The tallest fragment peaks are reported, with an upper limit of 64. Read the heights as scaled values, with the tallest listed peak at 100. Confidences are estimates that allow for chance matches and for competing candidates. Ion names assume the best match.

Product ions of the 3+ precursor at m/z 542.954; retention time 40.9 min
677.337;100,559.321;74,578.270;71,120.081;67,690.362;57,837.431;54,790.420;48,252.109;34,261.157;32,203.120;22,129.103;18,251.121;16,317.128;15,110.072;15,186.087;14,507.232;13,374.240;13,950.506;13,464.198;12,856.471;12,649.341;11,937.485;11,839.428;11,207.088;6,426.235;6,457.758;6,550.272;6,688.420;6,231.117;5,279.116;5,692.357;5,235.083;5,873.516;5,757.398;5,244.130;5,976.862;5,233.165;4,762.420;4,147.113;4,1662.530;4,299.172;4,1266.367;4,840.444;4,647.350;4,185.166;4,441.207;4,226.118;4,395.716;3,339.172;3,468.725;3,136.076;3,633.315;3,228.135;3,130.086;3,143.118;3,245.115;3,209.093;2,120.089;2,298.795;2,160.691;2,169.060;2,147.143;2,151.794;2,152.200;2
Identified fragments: 147.113 (y(1)) | 261.157 (y(2)) | 374.240 (y(3)) | 559.321 (y(5)) | 690.362 (y(6)) | 837.431 (y(7)) | 950.506 (y(8)) | 252.109 (b(2)) | 507.232 (b(5)) | 578.270 (b(6)) | 677.337 (b(7)) | 339.172 (b(7)^2) | 790.420 (b(8)) | 395.716 (b(8)^2) | 937.485 (b(9)) | 129.103 (y(1)-18) | 130.086 (y(1)-17) | 244.130 (y(2)-17) | 235.083 (b(2)-17) | 245.115 (b(5)-18^2) | 550.272 (a(6)) | 649.341 (a(7)) | 186.087 (int GQ) | 228.135 (int IN) | 251.121 (int FM-28) | 279.116 (int FM) | 299.172 (int GQI) | 317.128 (int MGQ) | 426.235 (int PTGAV) | 464.198 (int FMGQ) | 110.072 (immonium H) | 120.081 (immonium F)
Interpretation: HNPTGAVLFMGQINK, probability 0.99
Calculated mass: 1625.8348 Da
Bond coverage: 10 of 14
Source protein: Glia-derived nexin (SERPINE2, P07093)
Residues: 383-397
Organism: Homo sapiens
Order taken from the database: H1-N2, P3-G5, G11-Q12

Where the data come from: In terms of species, the sample is from Homo sapiens. Cleaved with trypsin. Method used for fragmentation: HCD.